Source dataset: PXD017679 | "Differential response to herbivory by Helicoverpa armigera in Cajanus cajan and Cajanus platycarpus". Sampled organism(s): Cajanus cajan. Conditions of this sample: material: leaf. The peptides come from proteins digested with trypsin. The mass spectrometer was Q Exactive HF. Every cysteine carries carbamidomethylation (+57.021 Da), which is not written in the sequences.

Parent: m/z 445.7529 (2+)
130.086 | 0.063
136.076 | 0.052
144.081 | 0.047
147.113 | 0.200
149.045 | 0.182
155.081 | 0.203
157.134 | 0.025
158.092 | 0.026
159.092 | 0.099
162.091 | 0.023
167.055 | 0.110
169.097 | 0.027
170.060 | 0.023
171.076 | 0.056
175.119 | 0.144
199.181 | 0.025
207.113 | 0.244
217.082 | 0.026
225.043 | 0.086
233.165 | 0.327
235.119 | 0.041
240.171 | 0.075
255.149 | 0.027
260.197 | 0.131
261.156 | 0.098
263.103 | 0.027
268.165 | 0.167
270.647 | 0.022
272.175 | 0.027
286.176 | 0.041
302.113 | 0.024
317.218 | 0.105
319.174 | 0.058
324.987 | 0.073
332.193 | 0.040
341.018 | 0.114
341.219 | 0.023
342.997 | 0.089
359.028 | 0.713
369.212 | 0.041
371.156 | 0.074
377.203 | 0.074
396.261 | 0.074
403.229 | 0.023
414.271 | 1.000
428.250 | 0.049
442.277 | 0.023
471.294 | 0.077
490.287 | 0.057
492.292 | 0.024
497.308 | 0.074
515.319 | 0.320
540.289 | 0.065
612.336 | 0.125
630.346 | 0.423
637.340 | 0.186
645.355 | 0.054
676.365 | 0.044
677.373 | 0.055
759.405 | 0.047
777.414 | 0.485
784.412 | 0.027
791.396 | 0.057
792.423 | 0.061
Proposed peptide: IFDTPGLK (99%)
PTMs: none
Chemical formula: C42H67N9O12
Calculated mass: 889.4909 Da
Intensity explained: 54%
Bonds covered: 7 of 7
From protein: AIG1-type G domain-containing protein (KK1_021100, A0A151UC35)
Protein's organism: Cajanus cajan
Measured neutral mass: 889.491 Da
Order not shown by the fragments: none
Matched peaks: 130.086 (y1-17); 147.113 (y1); 155.081 (PG internal); 217.082 (DT internal); 233.165 (a2); 260.197 (y2); 261.156 (b2); 263.103 (FD internal); 268.165 (PGL internal); 317.218 (y3); 369.212 (TPGL internal); 371.156 (DTPG internal); 396.261 (y4-18); 414.271 (y4); 497.308 (y5-18); 515.319 (y5); 612.336 (y6-18); 630.346 (y6); 759.405 (y7-18); 777.414 (y7)
Probable second peptide in the scan: SFTSEFPHVER [z=3] - 175.119 (y1); 403.229 (y3); 540.289 (y4); 637.340 (y5); 784.412 (y6)